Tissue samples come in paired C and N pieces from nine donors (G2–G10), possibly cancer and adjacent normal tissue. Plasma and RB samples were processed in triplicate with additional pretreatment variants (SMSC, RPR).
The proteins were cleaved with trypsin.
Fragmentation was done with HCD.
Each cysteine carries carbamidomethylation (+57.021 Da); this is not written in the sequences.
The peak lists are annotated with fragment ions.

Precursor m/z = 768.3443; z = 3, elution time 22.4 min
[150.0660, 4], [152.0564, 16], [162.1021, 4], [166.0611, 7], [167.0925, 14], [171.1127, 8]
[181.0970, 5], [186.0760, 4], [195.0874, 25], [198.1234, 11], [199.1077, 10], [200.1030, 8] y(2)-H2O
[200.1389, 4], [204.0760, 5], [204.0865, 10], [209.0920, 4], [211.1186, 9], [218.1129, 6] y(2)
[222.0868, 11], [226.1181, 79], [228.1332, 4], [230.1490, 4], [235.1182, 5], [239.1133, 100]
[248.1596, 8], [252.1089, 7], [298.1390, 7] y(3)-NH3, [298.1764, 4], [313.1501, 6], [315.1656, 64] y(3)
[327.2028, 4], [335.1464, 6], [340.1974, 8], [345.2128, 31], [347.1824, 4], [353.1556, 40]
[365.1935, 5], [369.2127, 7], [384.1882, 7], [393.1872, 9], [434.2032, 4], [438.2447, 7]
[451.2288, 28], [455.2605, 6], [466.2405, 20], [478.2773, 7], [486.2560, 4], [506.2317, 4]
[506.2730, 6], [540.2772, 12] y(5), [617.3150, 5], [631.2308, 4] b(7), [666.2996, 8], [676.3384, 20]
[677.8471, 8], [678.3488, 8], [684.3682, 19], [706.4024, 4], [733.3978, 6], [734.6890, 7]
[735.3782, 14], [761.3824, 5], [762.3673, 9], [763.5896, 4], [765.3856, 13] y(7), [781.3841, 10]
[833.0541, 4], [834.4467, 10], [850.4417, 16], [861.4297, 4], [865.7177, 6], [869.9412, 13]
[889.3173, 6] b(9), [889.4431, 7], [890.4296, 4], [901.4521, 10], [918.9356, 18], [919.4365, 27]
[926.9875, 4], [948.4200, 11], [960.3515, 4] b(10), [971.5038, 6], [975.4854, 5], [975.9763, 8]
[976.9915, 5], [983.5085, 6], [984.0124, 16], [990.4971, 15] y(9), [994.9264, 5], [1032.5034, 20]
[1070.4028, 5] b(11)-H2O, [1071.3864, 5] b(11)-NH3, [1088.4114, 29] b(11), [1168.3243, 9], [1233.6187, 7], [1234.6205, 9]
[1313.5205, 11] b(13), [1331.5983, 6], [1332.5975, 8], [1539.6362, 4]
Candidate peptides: {"DGGGENTEEAQPQPQPQPQPQA": "90%"}
Mods: none | Calculated mass: 2302.0098 Da | Share of listed intensity explained: 17% | Bonds covered: 9 of 21 | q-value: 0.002 | Observed mass: 2302.011 Da | Order not shown by the fragments: D1-T7, P12-Q13, P14-Q15, P16-Q17, P18-Q19, Q21-A22